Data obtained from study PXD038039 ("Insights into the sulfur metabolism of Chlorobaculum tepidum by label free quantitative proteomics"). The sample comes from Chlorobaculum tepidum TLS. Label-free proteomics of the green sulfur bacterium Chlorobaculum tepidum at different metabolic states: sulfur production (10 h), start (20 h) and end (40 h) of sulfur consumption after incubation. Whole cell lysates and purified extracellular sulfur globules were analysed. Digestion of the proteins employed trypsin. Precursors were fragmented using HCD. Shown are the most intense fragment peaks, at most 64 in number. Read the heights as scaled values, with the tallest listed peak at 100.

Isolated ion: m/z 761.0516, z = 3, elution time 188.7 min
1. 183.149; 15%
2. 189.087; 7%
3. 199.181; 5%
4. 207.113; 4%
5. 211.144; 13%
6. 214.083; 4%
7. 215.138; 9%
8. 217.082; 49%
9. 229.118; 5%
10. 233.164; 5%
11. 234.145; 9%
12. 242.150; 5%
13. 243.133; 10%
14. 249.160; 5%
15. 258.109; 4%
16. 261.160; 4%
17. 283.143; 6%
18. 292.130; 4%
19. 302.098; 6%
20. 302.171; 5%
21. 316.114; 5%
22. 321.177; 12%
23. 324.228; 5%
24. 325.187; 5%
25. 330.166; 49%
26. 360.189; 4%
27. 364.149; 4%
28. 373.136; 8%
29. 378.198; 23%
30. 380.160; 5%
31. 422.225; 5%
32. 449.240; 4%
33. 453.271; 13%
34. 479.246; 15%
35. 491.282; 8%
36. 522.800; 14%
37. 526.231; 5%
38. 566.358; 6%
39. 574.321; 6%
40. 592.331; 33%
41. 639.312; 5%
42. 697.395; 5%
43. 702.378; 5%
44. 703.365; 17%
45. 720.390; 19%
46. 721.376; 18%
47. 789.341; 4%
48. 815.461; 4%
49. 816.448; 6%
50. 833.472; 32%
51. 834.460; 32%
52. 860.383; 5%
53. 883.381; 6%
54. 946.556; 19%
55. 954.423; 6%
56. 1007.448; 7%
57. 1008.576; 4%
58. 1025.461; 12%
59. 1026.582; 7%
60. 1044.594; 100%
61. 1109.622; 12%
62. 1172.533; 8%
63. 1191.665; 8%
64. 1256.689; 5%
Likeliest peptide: FSYQIDEAAFYIIQTLGSSK
P(correct): 99%
Modifications: none | Precursor mass error: +0.7 ppm | Explained intensity: 37% | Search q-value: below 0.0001 | Precursor neutral mass: 2280.133 Da
Ions assigned: 234.145 y2; 321.177 y3; 378.198 y4; 491.282 y5; 592.331 y6; 720.390 y7; 833.472 y8; 946.556 y9; 1109.622 y10; 1256.689 y11; 526.231 b4; 639.312 b5; 883.381 b7; 954.423 b8; 1025.461 b9; 1172.533 b10; 360.189 y4-H2O; 574.321 y6-H2O; 702.378 y7-H2O; 703.365 y7-NH3; 815.461 y8-H2O; 816.448 y8-NH3; 380.160 b3-H2O; 1007.448 b9-H2O; 207.113 a2; 316.114 internal DEA